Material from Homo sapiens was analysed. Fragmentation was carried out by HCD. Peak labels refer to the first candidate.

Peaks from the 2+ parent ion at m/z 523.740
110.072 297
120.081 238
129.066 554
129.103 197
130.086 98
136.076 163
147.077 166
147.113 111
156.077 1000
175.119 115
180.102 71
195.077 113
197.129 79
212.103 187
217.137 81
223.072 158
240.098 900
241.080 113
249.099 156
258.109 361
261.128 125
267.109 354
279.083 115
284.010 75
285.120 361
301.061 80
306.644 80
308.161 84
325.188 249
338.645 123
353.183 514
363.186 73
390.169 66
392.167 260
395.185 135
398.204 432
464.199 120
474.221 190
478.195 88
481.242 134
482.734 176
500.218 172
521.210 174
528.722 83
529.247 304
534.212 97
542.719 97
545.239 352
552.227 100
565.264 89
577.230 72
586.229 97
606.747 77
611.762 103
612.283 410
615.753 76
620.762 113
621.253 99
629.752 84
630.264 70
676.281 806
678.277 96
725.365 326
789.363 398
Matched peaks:
156.077  y1
285.120  y2
398.204  y3
529.247  y4
676.281  y5
338.645  y5^2+
789.363  y6
395.185  y6^2+
258.109  b2
267.109  y2-18
612.283  y5-64
306.644  y5-64^2+
725.365  y6-64
363.186  y6-64^2+
240.098  b2-18
241.080  b2-17
353.183  b3-18
500.218  b4-18
261.128  internal IM[+15.9949]
279.083  internal M[+15.9949]M
392.167  internal IM[+15.9949]M
521.210  internal M[+15.9949]MLE
110.072  imm. H
Plausible peptides:
  EQIM[+15.9949]MLEH, probability 90%
  EQIMM[+15.9949]LEH, probability 5%
Same sequence; the site is what is uncertain.
Modifications: oxidation on M4
Chemical formula: C43H71N11O15S2
Theoretical neutral mass: 1045.4573 Da
Bond coverage: 6 of 7
From protein: Guanylate-binding protein 6 (GBP6, Q6ZN66)
Organism: Homo sapiens
Order taken from the database: E1-Q2